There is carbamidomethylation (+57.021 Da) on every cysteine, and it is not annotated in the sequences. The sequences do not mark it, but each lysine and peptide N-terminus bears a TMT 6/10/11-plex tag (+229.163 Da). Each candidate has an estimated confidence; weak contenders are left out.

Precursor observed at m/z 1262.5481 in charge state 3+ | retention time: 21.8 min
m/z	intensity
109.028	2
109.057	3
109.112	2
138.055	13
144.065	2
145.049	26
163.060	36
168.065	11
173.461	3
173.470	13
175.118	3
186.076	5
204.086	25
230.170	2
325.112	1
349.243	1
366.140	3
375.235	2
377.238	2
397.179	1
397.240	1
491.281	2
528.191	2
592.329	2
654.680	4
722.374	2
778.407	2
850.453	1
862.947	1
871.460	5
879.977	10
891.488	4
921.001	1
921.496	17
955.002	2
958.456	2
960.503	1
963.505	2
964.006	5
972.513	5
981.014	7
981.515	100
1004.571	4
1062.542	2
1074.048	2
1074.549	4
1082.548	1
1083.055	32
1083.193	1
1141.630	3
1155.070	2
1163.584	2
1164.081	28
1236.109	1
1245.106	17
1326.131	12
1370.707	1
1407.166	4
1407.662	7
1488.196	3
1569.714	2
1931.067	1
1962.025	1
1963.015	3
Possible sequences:
1. FNTWLLHN(+2026.69)ETVR, 0.90
PTMs: an N-glycan of composition HexNAc2Hex10 on N8
Elemental formula: C154[13C]4H250N23[15N]O81
Error: -1.6 ppm
From protein: Uncharacterized protein (CTHT_0003710, G0RZP6)
Residues: 153-164
Explained peaks:
175.118 y1+
375.235 y3+
377.238 b1+
491.281 b2+
592.329 b3+
778.407 b4+
891.488 b5+
1004.571 b6+
1141.630 b7+
850.453 y7-H2O+
349.243 a1+
138.055 HexNAc fragment oxonium
144.065 HexNAc fragment oxonium
168.065 HexNAc-2H2O oxonium
186.076 HexNAc-H2O oxonium
204.086 HexNAc oxonium
366.140 HexHexNAc oxonium
528.191 Hex2HexNAc oxonium
654.680 Y1+++
722.374 Y2+++
879.977 Y0++
981.515 Y1++
1083.055 Y2++
1164.081 Y3++
1245.106 Y4++
1326.131 Y5++
1962.025 Y1+
230.170 intact tag
1963.015 Y1+ iso1

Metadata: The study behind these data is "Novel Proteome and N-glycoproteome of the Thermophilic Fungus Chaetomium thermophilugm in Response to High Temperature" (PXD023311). This one is from Thermochaetoides thermophila. Recorded for this sample: strain: CGMCC 3.17990; material: mycelium; medium: CCM medium; time: 3 days growth; temperature: 30, 50 and 55 °C mixed in one TMT set; fraction: 16. Cleaved with trypsin. Fragment spectra were generated by HCD and measured on Q Exactive Plus.